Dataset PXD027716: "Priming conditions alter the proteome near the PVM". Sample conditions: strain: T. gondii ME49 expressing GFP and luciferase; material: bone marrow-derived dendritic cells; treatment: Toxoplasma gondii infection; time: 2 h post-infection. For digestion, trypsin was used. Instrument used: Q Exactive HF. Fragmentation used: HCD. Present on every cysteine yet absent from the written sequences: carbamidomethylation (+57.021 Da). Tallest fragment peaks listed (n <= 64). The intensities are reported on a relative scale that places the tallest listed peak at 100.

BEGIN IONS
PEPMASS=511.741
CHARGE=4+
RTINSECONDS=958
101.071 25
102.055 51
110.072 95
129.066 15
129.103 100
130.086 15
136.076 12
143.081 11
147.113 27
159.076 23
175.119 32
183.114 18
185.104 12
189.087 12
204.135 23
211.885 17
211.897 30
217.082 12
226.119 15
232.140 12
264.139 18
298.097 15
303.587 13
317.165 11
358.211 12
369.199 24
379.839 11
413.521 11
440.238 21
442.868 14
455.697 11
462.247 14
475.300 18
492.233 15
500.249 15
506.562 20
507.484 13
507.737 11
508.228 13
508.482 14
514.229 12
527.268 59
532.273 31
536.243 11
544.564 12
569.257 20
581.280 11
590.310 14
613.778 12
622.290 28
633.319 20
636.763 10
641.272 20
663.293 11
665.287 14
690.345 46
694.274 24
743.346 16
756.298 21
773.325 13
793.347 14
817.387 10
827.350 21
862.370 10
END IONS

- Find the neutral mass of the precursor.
  Take the m/z, subtract 1.00728, multiply what remains by 4, and you get 2042.935 Da.

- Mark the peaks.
  101.071 Imm-Q; 102.055 Imm-E; 110.072 Imm-H; 129.103 y1-H2O; 130.086 y1-NH3; 147.113 y1; 298.097 b2; 317.165 y6 2+; 492.233 b8 2+; 507.484 parent-NH3 4+; 507.737 parent-NH3 4+ iso1; 613.778 b11 2+; 633.319 y6; 641.272 b5; 690.345 y7; 756.298 b6; 817.387 y16 2+

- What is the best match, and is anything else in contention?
  HCLTEDKVEGGQGGGDKEK
Assignment confidence: high, 99%

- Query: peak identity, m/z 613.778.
  m/z 613.778 = b11 2+; the first 11 residues (HCLTEDKVEGG), charge 2+.

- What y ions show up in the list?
  y1, y6, y7 and y16.